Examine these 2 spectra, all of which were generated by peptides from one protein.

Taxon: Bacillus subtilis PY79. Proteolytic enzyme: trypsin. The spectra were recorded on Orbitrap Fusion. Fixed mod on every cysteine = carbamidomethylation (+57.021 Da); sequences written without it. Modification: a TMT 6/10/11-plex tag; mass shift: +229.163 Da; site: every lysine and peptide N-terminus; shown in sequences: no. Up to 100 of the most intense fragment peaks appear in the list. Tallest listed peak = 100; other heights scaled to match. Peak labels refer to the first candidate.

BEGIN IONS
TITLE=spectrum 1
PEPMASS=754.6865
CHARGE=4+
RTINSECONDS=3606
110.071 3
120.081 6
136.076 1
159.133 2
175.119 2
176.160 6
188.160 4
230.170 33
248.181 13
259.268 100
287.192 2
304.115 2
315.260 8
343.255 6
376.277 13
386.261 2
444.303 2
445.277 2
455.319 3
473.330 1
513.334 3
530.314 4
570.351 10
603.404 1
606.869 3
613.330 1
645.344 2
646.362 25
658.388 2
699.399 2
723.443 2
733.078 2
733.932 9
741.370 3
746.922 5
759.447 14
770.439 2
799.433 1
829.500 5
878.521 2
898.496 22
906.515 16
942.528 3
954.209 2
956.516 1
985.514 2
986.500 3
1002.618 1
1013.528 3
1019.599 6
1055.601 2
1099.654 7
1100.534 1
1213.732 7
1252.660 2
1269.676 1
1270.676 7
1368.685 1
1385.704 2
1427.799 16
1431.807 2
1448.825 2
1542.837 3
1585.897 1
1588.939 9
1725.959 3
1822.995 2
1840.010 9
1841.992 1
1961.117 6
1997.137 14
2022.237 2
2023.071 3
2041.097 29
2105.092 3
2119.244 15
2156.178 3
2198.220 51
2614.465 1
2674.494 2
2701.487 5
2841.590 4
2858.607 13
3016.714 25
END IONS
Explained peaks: immonium H 110.071 | immonium F 120.081 | intact tag 230.170 | internal TSD 304.115 | a1 315.260 | b1 343.255 | y1 376.277 | b2 444.303 | y2 513.334 | internal KN[Deamidated]G 530.314 | internal N[Deamidated]GKN[Deamidated] 645.344 | b4 646.362 | y4 699.399 | b5 759.447 | y5 770.439 | a6 878.521 | y7 898.496 | b6 906.515 | y8 1013.528 | b7 1019.599 | internal PKN[Deamidated]GKN[Deamidated] 1099.654 | y10 1427.799 | y11 1542.837 | b10 1588.939 | y13 1997.137
Proposed peptide: ITSDIFIPKN[Deamidated]GKN[Deamidated]GAAEGHK
Probability correct: 0.99

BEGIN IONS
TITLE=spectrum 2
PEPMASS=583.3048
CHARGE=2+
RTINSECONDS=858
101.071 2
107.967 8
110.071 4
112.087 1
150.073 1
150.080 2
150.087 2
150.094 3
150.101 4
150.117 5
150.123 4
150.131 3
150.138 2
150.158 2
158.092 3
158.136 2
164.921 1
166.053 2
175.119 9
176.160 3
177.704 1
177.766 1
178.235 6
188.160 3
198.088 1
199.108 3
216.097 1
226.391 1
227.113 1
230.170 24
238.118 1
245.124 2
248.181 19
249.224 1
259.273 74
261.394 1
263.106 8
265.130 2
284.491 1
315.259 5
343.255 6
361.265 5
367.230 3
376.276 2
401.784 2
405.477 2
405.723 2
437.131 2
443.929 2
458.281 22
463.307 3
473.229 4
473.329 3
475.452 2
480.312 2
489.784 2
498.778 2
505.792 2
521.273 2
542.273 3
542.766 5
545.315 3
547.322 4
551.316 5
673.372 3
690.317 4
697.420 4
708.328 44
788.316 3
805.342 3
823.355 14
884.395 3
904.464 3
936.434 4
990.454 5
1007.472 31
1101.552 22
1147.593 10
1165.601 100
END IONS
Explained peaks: immonium Q 101.071 | immonium R-NH3 112.087 | y1-NH3 158.092 | y1 175.119 | intact tag 230.170 | y5-H2O++ 238.118 | y2-NH3 245.124 | a1 315.259 | b1 343.255 | b2 458.281 | b3 545.315 | b4 673.372 | y7-H2O 690.317 | y7 708.328 | y8-H2O 805.342 | y8 823.355 | b7 904.464 | precursor 1165.601
Proposed peptide: LN[Deamidated]SQSSGSR
Probability correct: 0.99

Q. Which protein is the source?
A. Ribonuclease R (rnr, O32231).

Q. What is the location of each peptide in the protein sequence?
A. LNSQSSGSR (116-124), ITSDIFIPKNGKNGAAEGHK (160-179).

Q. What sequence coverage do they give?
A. They account for 29 of the protein's 779 residues (4%).